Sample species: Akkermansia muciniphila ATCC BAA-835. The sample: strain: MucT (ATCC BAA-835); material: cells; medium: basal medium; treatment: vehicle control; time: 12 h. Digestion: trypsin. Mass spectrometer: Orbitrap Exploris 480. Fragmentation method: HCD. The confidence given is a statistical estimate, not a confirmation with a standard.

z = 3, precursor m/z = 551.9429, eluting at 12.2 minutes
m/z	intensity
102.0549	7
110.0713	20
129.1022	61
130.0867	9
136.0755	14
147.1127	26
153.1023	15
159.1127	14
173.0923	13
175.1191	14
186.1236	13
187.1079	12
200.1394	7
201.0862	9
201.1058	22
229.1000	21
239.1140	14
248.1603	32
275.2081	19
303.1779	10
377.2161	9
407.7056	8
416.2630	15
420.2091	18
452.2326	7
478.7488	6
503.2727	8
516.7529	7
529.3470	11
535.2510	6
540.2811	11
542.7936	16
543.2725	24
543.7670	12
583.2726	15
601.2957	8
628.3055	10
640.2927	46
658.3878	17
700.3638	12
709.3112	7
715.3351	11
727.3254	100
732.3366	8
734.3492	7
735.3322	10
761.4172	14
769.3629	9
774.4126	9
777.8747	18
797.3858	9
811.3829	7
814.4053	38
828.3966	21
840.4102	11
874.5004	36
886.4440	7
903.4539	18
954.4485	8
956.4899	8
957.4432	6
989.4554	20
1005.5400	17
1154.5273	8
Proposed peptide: VSGKQAENISGYGDTK
Match probability: 0.99
Mods: none
Precursor error: +3.8 ppm
Matched intensity: 50%
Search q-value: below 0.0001
Protein: beta-galactosidase (Amuc_0824, B2UQC2)
Protein positions: 886-901
Measured neutral mass: 1652.807 Da
Peak assignments: 102.05 -> Imm-E, 129.10 -> y1-H2O, 130.09 -> y1-NH3, 136.08 -> Imm-Y, 147.11 -> y1, 159.11 -> a2, 173.09 -> y3-H2O^2, 186.12 -> int GK, 187.11 -> b2, 201.09 -> int AE, 248.16 -> y2, 407.71 -> b8^2, 420.21 -> y4, 583.27 -> y5, 640.29 -> y6, 700.36 -> b7, 709.31 -> y7-H2O, 727.33 -> y7, 769.36 -> y15-NH3^2, 777.87 -> y15^2, 797.39 -> b8-NH3, 814.41 -> b8, 840.41 -> y8, 954.45 -> y9, 1154.53 -> y11
Likely also present: THVKKGDEVEIIAGR, 3+, precursor 551.31. Ions: 175.12 -> y1, 239.11 -> b2, 303.18 -> y3, 416.26 -> y4, 529.35 -> y5, 658.39 -> y6